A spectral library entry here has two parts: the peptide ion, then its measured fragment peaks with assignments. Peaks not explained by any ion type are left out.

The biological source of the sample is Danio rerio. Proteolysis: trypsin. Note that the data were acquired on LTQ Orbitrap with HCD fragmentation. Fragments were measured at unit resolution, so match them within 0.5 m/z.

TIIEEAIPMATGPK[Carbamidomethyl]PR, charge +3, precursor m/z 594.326
187.21 (I=908) [a2]
215.18 (I=485) [b2]
272.20 (I=50) [y2]
300.17 (I=69) [a3]
497.50 (I=84) [y9-H2O++]
506.26 (I=518) [y9++]
554.29 (I=119) [y4]
562.86 (I=89) [y10++]
611.29 (I=116) [y5]
629.34 (I=40) [a6]
657.24 (I=30) [b6]
712.37 (I=118) [y6]
727.53 (I=78) [y13++]
783.48 (I=167) [y7]
784.42 (I=104) [y7 isotope]
914.48 (I=64) [y8]
915.45 (I=43) [y8 isotope]
993.51 (I=26) [y9-H2O]
994.48 (I=74) [y9-NH3]
1011.52 (I=1000) [y9]
1012.51 (I=514) [y9 isotope]
1124.62 (I=16) [y10]
1195.64 (I=30) [y11]
1196.60 (I=12) [y11 isotope]
Chance of being right: 85%